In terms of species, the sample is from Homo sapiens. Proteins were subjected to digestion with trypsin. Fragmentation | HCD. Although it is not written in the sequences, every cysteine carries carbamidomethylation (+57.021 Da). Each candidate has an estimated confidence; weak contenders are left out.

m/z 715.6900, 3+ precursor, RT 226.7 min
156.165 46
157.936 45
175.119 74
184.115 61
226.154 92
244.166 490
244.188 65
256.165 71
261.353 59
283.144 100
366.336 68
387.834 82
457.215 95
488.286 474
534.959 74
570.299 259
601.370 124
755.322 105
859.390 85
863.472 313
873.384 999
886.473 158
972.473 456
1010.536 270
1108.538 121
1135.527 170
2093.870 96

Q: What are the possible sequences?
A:
* RGQDLMGDVYFFDIPFPK | 99%

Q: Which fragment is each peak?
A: 873.384 b8+, 244.166 y2+, 488.286 y4+, 863.472 y7+, 1010.536 y8+, 570.299 b5+, 1135.527 b10+, 601.370 y5+, 457.215 b4+, 226.154 y2-H2O+